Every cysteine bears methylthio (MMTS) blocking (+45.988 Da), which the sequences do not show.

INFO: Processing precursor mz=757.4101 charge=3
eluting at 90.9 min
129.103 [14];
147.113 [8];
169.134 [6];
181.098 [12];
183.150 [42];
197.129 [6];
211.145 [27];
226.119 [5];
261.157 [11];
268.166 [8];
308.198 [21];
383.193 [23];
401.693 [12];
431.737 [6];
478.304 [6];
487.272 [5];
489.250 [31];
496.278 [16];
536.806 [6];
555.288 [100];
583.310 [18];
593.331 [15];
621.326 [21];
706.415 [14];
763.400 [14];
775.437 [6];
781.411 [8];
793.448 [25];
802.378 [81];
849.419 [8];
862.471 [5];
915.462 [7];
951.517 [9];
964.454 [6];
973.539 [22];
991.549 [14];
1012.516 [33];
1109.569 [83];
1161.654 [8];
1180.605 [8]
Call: PIPVADISPTVAPPIPSEPMNK, 0.99
Matched intensity: 89%
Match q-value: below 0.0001
Precursor neutral mass: 2269.208 Da
Stretches of unproven order: P1-I2, V4-A5, P9-T10, P16-E18, P19-M20
Fragment matches:
129.103	y1-H2O
147.113	y1
169.134	internal-PV-CO
183.150	a2
197.129	internal-PV
211.145	b2
261.157	y2
268.166	internal-PVA
308.198	b3
383.193	internal-PVAD
401.693	y7 2+
478.304	b5
489.250	y4
496.278	internal-PVADI
555.288	y10 2+
583.310	internal-PVADIS
593.331	b6
621.326	internal-PPIPSE
706.415	b7
775.437	b8-H2O
793.448	b8
802.378	y7
915.462	y8
973.539	b10-H2O
991.549	b10
1012.516	y9
1109.569	y10
1161.654	b12
1180.605	y11

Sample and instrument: Taxonomy: Arabidopsis thaliana. Digestion: trypsin. Spectra were acquired by HCD fragmentation; the instrument was Orbitrap Exploris 480.